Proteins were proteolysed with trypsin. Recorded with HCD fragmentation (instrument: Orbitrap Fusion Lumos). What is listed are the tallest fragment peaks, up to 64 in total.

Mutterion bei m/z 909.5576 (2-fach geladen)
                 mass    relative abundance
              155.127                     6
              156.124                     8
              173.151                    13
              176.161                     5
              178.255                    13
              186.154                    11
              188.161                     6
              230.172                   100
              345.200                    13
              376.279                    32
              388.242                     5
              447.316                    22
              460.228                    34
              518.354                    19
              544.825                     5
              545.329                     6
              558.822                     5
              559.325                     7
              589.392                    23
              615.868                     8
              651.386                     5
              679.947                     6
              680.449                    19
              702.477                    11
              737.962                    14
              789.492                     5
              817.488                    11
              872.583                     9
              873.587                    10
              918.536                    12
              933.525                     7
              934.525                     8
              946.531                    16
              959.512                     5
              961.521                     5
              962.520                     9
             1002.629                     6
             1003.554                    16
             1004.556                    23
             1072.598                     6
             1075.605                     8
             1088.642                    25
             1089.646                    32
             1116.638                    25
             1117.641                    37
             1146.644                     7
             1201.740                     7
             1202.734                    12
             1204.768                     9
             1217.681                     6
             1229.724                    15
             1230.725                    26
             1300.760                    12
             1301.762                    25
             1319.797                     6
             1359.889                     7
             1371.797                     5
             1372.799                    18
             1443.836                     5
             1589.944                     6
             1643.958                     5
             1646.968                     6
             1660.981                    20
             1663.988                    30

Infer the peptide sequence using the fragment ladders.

The precursor is at m/z 909.5576, its charge is 2+, and its neutral mass is 1817.101 Da.

y series from the C-terminal end, starting value H2O + H+ (19.018):
y1 376.279: +357.261 = K(+229.16)
y2 447.316: +71.037 = A
y3 518.354: +71.038 = A
y4 589.392: +71.038 = A
y5 702.477: +113.085 = L/I
y7 872.583: +170.106 = a gap that fits A + V, or G + L/I (order open)
The whole peptide (MH+) lies 945.52 above the last y ion, matching a gap, not read here

b series, read from the N-terminus, beginning at a proton (1.007):
b1 345.200: +344.193 = D with the terminal +229.16
b2 460.228: +115.028 = D
b3 817.488: +357.260 = K(+229.16)
b4 946.531: +129.043 = E
b5 1003.554: +57.023 = G
b6 1116.638: +113.084 = L/I
b7 1229.724: +113.086 = L/I
b8 1300.760: +71.036 = A
b9 1371.797: +71.037 = A
Beyond the last b ion, up to the whole peptide (MH+, less water): 428.30 = a gap that fits A + K(+229.16) (order open)

Calculated mass 1817.087 Da; matched peptide (tmt)-DDK(tmt)EGLIAAAK(tmt). The masses do not tell L from I, so that choice is not read from the ladders.

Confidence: 99%
Fragment assignments:
376.279,y1
447.316,y2
518.354,y3
589.392,y4
702.477,y5
872.583,y7
679.947,y9++
345.200,b1
460.228,b2
817.488,b3
946.531,b4
1003.554,b5
1116.638,b6
558.822,b6++
1229.724,b7
1300.760,b8
1371.797,b9
789.492,a3
918.536,a4
1088.642,a6
230.172,intact tag
1089.646,a6 13C